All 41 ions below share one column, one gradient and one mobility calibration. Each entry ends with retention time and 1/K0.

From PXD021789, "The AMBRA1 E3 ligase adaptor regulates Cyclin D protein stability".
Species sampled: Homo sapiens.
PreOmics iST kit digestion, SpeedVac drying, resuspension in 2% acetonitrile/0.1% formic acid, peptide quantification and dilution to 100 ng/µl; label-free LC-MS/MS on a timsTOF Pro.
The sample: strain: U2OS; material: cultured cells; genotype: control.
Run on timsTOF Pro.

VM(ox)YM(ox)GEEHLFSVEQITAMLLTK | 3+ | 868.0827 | 36.7 min | 0.988
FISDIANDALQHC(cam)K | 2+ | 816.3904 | 19.0 min | 1.145
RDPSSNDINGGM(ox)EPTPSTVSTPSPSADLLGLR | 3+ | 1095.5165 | 23.3 min | 1.078
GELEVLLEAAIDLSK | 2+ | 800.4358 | 41.8 min | 1.062
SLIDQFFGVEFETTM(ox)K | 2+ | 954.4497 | 33.9 min | 1.145
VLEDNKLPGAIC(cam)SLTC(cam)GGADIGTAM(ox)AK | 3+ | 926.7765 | 23.7 min | 1.033
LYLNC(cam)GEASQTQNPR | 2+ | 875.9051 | 12.3 min | 1.087
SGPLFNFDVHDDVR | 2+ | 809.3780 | 22.4 min | 1.073
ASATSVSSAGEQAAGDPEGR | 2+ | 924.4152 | 9.3 min | 1.084
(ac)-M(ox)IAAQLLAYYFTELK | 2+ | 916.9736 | 47.0 min | 1.209
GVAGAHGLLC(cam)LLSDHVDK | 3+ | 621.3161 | 23.8 min | 0.906
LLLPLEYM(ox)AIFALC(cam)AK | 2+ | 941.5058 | 38.4 min | 1.166
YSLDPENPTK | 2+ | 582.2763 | 12.8 min | 0.881
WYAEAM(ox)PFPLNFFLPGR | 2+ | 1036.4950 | 38.4 min | 1.192
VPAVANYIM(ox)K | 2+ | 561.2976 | 16.5 min | 0.900
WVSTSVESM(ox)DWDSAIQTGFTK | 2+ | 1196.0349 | 26.2 min | 1.264
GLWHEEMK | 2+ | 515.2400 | 10.4 min | 0.872
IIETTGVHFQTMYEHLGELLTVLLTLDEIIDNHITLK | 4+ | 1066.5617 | 47.0 min | 1.234
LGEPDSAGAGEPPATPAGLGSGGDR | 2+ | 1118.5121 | 16.2 min | 1.187
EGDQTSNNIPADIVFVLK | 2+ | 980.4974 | 31.0 min | 1.177
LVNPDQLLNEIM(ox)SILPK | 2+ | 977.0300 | 43.6 min | 1.190
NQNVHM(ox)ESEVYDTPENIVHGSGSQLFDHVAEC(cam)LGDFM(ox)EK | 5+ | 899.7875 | 30.4 min | 1.082
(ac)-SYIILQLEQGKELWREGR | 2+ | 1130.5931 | 37.2 min | 1.242
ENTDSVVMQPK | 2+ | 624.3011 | 8.9 min | 0.945
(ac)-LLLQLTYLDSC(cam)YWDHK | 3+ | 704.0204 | 40.4 min | 1.024
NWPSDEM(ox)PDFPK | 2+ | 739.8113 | 18.5 min | 0.997
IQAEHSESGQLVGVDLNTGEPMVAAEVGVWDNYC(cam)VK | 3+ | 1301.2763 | 31.0 min | 1.175
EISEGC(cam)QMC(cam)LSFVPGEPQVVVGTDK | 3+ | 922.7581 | 27.3 min | 1.021
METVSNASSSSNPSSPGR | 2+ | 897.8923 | 7.2 min | 1.073
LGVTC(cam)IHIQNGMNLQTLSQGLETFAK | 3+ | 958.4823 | 33.0 min | 1.075
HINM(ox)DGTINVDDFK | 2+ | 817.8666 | 16.3 min | 1.057
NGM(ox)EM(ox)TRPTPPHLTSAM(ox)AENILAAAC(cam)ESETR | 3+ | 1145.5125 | 30.4 min | 1.130
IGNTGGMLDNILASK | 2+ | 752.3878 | 24.0 min | 1.041
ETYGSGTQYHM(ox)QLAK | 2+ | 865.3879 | 8.4 min | 1.122
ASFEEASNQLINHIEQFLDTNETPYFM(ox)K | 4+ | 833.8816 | 40.6 min | 1.012
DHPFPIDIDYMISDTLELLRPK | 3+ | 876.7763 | 43.9 min | 1.104
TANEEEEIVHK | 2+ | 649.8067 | 6.4 min | 0.941
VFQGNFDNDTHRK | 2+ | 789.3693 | 7.2 min | 1.064
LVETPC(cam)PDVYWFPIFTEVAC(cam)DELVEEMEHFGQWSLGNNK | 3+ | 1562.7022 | 46.9 min | 1.264
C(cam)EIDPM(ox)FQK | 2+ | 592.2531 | 12.4 min | 0.904
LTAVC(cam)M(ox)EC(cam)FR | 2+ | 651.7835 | 13.4 min | 0.947